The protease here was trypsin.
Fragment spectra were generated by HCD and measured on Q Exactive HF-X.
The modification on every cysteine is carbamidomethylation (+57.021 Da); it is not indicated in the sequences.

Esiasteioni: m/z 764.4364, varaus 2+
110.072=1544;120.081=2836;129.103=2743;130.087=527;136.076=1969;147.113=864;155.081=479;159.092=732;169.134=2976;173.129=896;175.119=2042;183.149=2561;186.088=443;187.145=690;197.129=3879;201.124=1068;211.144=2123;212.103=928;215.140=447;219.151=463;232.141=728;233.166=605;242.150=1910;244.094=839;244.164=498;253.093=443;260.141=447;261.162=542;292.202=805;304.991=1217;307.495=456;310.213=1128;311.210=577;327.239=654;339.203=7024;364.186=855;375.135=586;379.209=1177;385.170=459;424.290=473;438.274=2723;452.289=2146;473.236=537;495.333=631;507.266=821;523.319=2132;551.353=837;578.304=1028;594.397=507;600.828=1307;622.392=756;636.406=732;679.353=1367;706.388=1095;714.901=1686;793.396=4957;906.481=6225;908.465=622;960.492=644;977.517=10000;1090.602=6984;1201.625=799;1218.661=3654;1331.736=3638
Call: VPLQLAINTAQFGR [secure]
Mods: none | Error: +0.9 ppm | Matched intensity: 75% | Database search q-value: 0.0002 | Precursor neutral mass: 1526.858 Da
Peak labels:
- 120.08: imm. F
- 169.13: a2
- 175.12: y1
- 183.15: PL-CO internal
- 197.13: b2
- 211.14: PL internal
- 232.14: y2
- 242.15: LQ internal
- 292.20: b3-H2O
- 310.21: b3
- 339.20: PLQ internal
- 379.21: y3
- 438.27: b4
- 452.29: PLQL internal
- 507.27: y4
- 551.35: b5
- 578.30: y5
- 594.40: a6
- 600.83: y11-H2O++
- 622.39: b6
- 636.41: PLQLAI internal
- 679.35: y6
- 706.39: y13-NH3++
- 714.90: y13++
- 793.40: y7
- 906.48: y8
- 960.49: y9-NH3
- 977.52: y9
- 1090.60: y10
- 1201.63: y11-NH3
- 1218.66: y11
- 1331.74: y12